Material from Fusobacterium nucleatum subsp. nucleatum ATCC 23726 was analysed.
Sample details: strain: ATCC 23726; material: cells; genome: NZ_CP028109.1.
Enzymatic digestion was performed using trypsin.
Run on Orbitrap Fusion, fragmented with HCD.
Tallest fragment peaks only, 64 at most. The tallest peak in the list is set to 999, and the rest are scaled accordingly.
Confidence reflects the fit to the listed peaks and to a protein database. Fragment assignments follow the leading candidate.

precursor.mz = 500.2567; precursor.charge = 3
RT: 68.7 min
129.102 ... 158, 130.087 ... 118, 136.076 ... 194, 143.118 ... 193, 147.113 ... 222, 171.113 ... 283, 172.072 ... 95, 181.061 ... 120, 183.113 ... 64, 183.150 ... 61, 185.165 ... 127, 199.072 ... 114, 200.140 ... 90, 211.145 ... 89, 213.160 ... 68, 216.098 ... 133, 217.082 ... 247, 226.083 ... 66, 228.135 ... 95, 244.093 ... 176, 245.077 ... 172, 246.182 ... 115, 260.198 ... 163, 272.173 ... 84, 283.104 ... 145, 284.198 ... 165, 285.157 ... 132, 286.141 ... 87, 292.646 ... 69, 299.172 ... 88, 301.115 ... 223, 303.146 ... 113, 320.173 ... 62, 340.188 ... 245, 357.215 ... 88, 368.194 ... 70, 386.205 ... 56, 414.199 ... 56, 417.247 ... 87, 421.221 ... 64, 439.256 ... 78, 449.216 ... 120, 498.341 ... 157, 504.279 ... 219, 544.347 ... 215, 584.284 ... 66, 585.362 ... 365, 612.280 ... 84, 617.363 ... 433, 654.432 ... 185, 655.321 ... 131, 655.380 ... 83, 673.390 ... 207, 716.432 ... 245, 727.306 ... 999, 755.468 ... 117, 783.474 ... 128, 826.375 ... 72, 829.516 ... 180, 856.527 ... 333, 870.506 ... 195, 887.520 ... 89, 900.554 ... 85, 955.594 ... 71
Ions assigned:
y(1)+ +K	147.113
y(2)+ +L	260.198
y(5)+ +GNL	544.347
y(6)+ +E	673.390
b(2)+ +YR	320.173
b(3)+ +E	449.216
b(4)+ +Y	612.280
b(5)+ +D	727.306
b(6)+ +V	826.375
y(1)-H2O+	129.102
y(1)-NH3+	130.087
y(6)-H2O+	655.380
b(2)-NH3+	303.146
a(3)+	421.221
a(4)+	584.284
int(EGN-H2O)	283.104
int(GNL)	285.157
int(VEG)	286.141
int(EGN)	301.115
int(EGNL)	414.199
Y immonium	136.076
Top candidate: YREYDVEGNLLK
Match confidence: 99%
Mods: none | Chemical formula: C67H103N17O22 | Calculated monoisotopic mass: 1497.7464 Da | Mass error: +1.3 ppm | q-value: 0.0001 | Protein: MORN repeat protein (HMPREF0397_0957, D5RCM2) | Position in protein: 160-171 | Measured neutral mass: 1497.748 Da